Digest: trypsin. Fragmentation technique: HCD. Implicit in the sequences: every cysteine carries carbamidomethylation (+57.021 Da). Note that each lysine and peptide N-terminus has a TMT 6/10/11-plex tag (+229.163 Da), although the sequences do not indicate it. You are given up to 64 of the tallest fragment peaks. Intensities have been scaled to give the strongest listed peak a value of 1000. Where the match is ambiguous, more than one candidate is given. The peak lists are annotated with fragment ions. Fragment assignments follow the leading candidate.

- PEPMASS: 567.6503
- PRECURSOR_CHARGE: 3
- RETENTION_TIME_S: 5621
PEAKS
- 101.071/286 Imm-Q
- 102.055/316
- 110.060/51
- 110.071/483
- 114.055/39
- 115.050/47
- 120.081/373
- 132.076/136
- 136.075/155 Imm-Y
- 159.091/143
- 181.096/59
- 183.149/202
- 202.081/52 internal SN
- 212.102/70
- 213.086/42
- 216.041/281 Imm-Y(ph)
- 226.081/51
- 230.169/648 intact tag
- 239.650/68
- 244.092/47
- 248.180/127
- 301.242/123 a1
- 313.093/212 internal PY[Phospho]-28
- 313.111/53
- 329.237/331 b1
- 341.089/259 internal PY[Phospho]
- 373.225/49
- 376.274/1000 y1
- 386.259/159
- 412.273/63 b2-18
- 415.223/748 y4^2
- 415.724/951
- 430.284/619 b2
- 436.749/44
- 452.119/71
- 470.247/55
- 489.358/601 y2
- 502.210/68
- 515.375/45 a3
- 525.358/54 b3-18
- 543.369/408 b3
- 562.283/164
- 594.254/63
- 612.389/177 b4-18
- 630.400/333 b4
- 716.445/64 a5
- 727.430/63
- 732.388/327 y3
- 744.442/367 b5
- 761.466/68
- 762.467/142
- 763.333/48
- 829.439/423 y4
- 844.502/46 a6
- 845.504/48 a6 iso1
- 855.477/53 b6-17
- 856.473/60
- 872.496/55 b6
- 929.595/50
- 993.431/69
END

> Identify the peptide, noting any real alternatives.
{"VTLSNQPY[Phospho]IK": "very strong"}